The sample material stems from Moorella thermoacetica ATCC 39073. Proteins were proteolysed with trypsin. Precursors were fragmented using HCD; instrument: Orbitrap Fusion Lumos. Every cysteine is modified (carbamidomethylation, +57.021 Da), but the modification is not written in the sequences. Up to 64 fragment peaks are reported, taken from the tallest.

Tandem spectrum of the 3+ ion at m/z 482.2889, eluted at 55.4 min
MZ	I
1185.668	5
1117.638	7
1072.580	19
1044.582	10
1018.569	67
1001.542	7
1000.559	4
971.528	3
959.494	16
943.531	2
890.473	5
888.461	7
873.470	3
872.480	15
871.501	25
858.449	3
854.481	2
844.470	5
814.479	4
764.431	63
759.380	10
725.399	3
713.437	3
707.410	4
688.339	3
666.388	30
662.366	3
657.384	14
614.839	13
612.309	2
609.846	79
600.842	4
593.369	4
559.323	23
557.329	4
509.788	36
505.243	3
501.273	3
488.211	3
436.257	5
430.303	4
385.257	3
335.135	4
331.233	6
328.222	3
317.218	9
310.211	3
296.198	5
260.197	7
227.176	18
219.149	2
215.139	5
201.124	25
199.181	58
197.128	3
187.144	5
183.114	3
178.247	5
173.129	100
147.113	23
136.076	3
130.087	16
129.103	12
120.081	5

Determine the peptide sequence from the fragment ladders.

The precursor appears at m/z 482.2889 with charge 3+; its neutral mass is 1443.845 Da.

Starting from water plus a proton (19.018), the y series reads from the C-terminus:
y1 147.113: +128.095 = K
y2 260.197: +113.084 = L/I
y3 331.233: +71.036 = A
y5 557.329: +226.096 = perhaps E + P (order unknown)
y6 713.437: +156.108 = R
y7 814.479: +101.042 = T
y8 871.501: +57.022 = G
y9 1018.569: +147.068 = F
y10 1117.638: +99.069 = V
Going from the last y ion to the whole peptide (MH+): 327.21 = a gap of unknown composition

We read the b series from the N-terminus, starting from a proton (1.007):
b2 227.176: +226.169 = perhaps L/I + L/I
b3 328.222: +101.046 = T
b? 1185.668: +857.446 = a gap of unknown composition
Remainder from the last b ion to MH+ minus water: 241.17 = perhaps K + L/I (order unknown)

These singly charged ions give only part of the sequence: [226.169 Da]TVFGTR[226.096 Da]ALK. Leu and Ile weigh the same, so both are written L.

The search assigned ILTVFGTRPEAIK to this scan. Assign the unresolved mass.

IL weighs 226.168, for the gap of 226.169.
PE weighs 226.095, for the gap of 226.096.
Peptide mass: 1443.845 Da (calculated).

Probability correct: 0.99
Marked peaks:
imm F 120.081
y1-H2O 129.103
y1-NH3 130.087
y1 147.113
internal-LT-CO 187.144
internal-LT-H2O 197.128
a2 199.181
internal-LT 215.139
b2 227.176
y2 260.197
b3-H2O 310.211
b3 328.222
y3 331.233
y8++ 436.257
y9-NH3++ 501.273
y9++ 509.788
y5 557.329
y10++ 559.323
y11-H2O++ 600.842
y11++ 609.846
y12-H2O++ 657.384
y12++ 666.388
y6 713.437
y7 814.479
y8-NH3 854.481
y8 871.501
y9-H2O 1000.559
y9-NH3 1001.542
y9 1018.569
y10 1117.638
b11 1185.668
Probable co-eluting peptide: SLGNYIGIK/2 at m/z 482.78, with b2 201.124, y3 317.218, y4 430.303, y5 593.369, y6 707.410, y7 764.431